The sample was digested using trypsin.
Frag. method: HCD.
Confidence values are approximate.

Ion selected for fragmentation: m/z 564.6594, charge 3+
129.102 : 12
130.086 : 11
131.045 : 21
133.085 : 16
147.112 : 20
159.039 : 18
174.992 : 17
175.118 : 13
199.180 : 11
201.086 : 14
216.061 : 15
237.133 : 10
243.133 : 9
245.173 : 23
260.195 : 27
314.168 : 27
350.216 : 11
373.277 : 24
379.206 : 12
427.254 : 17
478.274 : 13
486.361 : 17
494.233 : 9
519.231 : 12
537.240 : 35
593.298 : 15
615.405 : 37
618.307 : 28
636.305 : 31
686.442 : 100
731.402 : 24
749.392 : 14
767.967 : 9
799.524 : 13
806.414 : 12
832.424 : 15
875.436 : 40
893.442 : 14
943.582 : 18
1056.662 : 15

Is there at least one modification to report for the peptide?
Yes, record carbamylation on the N-terminus.

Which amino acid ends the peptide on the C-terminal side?
K, that is, lysine.

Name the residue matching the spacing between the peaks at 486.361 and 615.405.
Difference 129.044, in line with glutamate (E) (residue mass 129.043).

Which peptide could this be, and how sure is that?
(+43.01)-DGALHVIGSLAEILLK (almost certain, 99%)

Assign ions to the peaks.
{"686.442": "y6", "875.436": "b9-H2O", "615.405": "y5", "537.240": "b5", "636.305": "b6", "314.168": "int(LAE)", "260.195": "y2", "373.277": "y3", "131.045": "a1", "147.112": "y1", "159.039": "b1", "943.582": "y9", "486.361": "y4", "427.254": "int(LAEI)", "216.061": "b2", "1056.662": "y10", "201.086": "int(AE)", "893.442": "b9", "749.392": "b7", "799.524": "y7", "519.231": "b5-H2O", "379.206": "int(GALH)", "806.414": "b8", "129.102": "y1-H2O", "350.216": "int(LHV)", "130.086": "y1-NH3", "237.133": "int(HV)", "243.133": "int(EI)"}

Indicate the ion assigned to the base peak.
The peak at m/z 686.442 is assigned to y6, which represents the last 6 residues (AEILLK), charge 1+.

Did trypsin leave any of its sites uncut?
Count: 0.